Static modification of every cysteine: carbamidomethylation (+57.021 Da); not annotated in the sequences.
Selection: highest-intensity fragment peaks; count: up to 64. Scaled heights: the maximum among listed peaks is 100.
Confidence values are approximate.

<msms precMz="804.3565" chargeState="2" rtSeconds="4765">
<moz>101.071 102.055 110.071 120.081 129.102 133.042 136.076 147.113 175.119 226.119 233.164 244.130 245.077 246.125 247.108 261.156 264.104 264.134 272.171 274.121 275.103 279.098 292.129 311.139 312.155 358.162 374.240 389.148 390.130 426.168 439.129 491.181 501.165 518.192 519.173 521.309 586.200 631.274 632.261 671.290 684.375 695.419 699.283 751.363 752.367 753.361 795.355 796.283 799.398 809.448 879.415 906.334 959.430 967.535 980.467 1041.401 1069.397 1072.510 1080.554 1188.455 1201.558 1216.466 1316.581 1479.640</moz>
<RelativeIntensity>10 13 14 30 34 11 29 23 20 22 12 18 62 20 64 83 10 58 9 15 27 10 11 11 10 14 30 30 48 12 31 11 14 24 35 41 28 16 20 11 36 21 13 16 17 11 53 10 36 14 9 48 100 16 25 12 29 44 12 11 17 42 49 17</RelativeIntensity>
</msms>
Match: QYDELCDYFINK
Conf.: 0.99
Precursor error: +0.7 ppm | Matched intensity: 76% | Bonds covered: 11 of 11 | Protein: RRM domain-containing protein (TGME49_206670, S8F8N1) | Location: 2019-2030 | Species: Toxoplasma gondii | Observed mass: 1606.698 Da | Residues whose order the peaks leave open: none
Explained peaks:
147.113  y1
261.156  y2
374.240  y3
521.309  y4
684.375  y5
799.398  y6
959.430  y7
1072.510  y8
1201.558  y9
1316.581  y10
1479.640  y11
292.129  b2
129.102  y1-H2O
244.130  y2-NH3
274.121  b2-H2O
275.103  b2-NH3
389.148  b3-H2O
390.130  b3-NH3
518.192  b4-H2O
519.173  b4-NH3
631.274  b5-H2O
632.261  b5-NH3
906.334  b7-H2O
1069.397  b8-H2O
1216.466  b9-H2O
101.071  a1
264.134  a2
795.355  precursor-H2O^2
245.077  int DE
279.098  int YD
311.139  int YF
358.162  int DEL
426.168  int DYF
439.129  int CDY
586.200  int CDYF
102.055  immonium E
120.081  immonium F
133.042  immonium C(cam)
136.076  immonium Y

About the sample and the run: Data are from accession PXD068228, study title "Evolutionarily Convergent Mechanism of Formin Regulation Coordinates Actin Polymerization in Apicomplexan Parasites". Species sampled: Toxoplasma gondii ME49. Digestion enzyme: trypsin. Instrument: Orbitrap Eclipse.